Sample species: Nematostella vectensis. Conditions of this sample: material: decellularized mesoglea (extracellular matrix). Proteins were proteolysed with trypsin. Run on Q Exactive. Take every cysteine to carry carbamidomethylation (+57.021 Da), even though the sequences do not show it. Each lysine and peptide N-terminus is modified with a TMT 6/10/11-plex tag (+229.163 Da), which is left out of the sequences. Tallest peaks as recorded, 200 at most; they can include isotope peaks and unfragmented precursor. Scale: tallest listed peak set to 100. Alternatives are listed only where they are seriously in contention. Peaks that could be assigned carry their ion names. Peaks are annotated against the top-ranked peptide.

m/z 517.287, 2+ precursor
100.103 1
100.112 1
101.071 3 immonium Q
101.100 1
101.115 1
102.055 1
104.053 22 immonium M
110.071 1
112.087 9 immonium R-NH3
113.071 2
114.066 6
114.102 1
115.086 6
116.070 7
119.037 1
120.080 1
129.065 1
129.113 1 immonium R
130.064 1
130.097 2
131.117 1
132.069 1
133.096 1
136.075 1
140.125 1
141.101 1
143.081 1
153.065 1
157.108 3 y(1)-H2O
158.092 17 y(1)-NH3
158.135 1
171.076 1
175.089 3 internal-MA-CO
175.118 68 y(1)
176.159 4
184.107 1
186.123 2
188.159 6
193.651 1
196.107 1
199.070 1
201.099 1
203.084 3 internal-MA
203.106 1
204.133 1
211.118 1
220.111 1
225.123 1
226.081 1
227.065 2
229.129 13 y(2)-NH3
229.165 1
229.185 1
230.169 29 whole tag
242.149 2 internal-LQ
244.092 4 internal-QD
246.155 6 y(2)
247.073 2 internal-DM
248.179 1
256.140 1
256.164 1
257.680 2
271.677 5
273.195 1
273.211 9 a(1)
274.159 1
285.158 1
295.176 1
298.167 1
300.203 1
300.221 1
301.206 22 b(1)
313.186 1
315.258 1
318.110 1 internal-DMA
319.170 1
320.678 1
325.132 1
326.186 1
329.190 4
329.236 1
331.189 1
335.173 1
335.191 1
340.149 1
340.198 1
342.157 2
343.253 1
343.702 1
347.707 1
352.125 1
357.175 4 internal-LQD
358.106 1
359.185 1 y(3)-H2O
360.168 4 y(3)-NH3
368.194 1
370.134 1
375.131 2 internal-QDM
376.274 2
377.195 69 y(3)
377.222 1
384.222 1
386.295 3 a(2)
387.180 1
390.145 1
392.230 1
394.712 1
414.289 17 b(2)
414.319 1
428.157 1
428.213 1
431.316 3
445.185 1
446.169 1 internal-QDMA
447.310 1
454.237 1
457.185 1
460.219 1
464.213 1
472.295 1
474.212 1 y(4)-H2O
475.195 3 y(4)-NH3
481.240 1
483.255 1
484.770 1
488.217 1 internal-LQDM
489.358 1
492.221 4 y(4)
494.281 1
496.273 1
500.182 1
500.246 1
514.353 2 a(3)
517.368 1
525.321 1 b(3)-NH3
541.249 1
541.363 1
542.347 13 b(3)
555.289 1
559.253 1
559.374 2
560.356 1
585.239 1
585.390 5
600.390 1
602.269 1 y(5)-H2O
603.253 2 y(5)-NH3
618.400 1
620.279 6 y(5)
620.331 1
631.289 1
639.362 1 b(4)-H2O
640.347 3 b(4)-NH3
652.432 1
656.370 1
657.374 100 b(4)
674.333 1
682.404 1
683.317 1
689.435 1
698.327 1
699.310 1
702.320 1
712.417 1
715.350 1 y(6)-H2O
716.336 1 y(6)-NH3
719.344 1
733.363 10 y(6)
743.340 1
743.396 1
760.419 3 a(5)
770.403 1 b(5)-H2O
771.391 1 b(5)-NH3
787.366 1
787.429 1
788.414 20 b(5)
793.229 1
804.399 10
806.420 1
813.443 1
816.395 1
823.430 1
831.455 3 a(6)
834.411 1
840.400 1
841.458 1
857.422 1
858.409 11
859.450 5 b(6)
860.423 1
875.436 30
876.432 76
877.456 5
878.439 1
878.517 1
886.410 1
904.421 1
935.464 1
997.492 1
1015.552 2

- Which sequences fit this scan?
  {"ALQDMAR": "confident"}

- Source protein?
  Medium-chain specific acyl-CoA dehydrogenase, mitochondrial (NEMVEDRAFT_v1g125111, A7SNP7), residues 16 to 22.

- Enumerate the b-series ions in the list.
  b1, b2, b3, b4, b5 and b6.

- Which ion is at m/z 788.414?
  m/z 788.414 = b(5); the first 5 residues (ALQDM), charge 1+.